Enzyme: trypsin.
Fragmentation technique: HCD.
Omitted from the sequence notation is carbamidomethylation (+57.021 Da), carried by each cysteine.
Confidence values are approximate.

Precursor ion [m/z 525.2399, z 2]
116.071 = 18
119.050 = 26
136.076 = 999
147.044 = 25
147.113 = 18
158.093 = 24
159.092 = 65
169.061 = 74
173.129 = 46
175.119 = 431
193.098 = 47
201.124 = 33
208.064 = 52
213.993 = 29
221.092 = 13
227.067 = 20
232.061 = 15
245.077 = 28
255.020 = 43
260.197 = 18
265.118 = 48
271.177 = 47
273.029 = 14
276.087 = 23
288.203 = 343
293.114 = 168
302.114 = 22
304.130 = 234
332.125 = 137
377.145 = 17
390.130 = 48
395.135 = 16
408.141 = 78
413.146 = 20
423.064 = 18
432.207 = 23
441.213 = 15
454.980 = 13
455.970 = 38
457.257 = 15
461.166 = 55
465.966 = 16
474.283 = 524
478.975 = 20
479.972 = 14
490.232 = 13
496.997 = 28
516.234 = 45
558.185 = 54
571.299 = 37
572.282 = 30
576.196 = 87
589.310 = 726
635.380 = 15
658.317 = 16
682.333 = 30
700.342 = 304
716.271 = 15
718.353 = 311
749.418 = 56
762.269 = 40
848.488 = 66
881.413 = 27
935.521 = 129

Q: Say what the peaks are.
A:
175.12	y_1 +R
288.20	y_2 +L
474.28	y_3 +W
589.31	y_4 +D
718.35	y_5 +E
881.41	y_6 +Y
441.21	y_6^2
169.06	b_2 +(pyro)-QG
332.13	b_3 +Y
461.17	b_4 +E
576.20	b_5 +D
762.27	b_6 +W
158.09	y_1-17
271.18	y_2-17
457.26	y_3-17
571.30	y_4-18
572.28	y_4-17
700.34	y_5-18
432.21	y_6-18^2
558.19	b_5-18
304.13	a_3
516.23	precursor-18^2
193.10	GY-28 internal
221.09	GY internal
227.07	ED-18 internal
245.08	ED internal
265.12	YE-28 internal
293.11	YE internal
302.11	DW internal
390.13	YED-18 internal
408.14	YED internal
136.08	Y immonium
159.09	W immonium

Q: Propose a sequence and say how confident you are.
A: (pyro)-QGYEDWLR
Reliability: 99%

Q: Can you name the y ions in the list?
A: y1, y2, y3, y4, y5 and y6.

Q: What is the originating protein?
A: Phospholipid-transporting ATPase IH (ATP11A, P98196), residues 111 to 118; the same sequence is also encoded elsewhere (other genes: 1).

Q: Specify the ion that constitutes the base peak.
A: The ion Y immonium gives the peak at m/z 136.076; it corresponds to the immonium ion of tyrosine.